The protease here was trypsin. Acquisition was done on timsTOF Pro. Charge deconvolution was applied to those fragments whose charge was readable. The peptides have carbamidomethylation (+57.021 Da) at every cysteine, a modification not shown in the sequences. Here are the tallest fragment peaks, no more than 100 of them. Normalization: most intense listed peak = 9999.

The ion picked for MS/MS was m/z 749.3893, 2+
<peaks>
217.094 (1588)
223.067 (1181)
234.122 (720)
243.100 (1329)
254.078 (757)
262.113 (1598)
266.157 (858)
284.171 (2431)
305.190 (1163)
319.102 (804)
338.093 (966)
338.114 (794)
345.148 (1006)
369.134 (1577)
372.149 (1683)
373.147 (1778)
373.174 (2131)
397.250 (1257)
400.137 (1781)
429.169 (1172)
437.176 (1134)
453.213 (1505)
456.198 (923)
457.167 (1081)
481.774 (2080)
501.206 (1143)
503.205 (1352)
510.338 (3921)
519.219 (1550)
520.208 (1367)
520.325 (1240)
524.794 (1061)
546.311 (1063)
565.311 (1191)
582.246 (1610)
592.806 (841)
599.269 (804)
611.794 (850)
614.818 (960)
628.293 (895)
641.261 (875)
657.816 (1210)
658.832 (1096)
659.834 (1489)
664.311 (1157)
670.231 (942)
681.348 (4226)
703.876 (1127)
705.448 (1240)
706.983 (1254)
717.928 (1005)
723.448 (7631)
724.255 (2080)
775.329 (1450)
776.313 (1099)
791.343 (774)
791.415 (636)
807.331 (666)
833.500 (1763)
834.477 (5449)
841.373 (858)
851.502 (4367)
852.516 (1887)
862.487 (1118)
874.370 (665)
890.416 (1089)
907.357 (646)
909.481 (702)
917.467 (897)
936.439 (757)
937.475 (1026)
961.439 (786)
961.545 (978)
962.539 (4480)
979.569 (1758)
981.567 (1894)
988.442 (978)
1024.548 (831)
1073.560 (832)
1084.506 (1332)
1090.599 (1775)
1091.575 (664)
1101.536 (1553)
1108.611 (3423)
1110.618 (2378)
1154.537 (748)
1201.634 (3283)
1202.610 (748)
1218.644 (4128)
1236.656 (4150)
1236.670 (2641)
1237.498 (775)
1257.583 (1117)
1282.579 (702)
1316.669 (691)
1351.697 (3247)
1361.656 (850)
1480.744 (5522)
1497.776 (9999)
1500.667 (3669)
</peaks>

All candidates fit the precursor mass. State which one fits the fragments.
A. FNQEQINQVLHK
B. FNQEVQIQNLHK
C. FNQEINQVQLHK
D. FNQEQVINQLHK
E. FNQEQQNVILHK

Candidate E: FNQEQQNVILHK.

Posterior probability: 0.99
Assignments:
* 234.122 = a2+
* 262.113 = b2+
* 284.171 = y2+
* 372.149 = int. NQE
* 373.147 = b3-NH3+
* 397.250 = y3+
* 481.774 = y8-NH3++
* 501.206 = b4-H2O+
* 510.338 = y4+
* 519.219 = b4+
* 723.448 = y6+
* 775.329 = b6+
* 834.477 = y7-NH3+
* 851.502 = y7+
* 962.539 = y8-NH3+
* 979.569 = y8+
* 988.442 = b8+
* 1084.506 = b9-NH3+
* 1090.599 = y9-H2O+
* 1091.575 = y9-NH3+
* 1101.536 = b9+
* 1108.611 = y9+
* 1218.644 = y10-H2O+
* 1236.670 = y10+
* 1351.697 = b11+
* 1497.776 = precursor+